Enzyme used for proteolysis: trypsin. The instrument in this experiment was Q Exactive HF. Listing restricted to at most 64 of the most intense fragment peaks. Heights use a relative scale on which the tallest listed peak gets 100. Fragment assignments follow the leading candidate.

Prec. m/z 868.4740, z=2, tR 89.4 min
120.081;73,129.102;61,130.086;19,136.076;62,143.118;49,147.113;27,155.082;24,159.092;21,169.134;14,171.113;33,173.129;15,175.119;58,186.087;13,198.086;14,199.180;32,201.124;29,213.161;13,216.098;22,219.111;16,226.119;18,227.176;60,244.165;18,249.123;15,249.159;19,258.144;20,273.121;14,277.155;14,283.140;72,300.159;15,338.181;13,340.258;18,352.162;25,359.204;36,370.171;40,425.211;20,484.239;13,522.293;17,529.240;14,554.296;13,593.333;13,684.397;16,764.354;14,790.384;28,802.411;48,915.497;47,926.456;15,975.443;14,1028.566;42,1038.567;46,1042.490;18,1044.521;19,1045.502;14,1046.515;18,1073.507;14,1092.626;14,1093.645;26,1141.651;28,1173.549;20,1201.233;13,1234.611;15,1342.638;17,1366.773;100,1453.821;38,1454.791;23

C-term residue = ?
Residue: arginine (R).

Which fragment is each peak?
y1 +R 175.119
y2 +Y 338.181
y3 +S 425.211
y6 +YTL 802.411
y7 +I 915.497
y8 +L 1028.566
y9 +L 1141.651
y11 +PQ 1366.773
y12 +S 1453.821
b2 +PG 155.082
b3 +Q 283.140
b4 +S 370.171
b4-H2O 352.162
internal-GQS 273.121
internal-LLI 340.258
imm(Y) 136.076

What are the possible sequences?
#1 PGQSPQLLIYTLSYR - very strong

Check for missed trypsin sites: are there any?
No site was missed.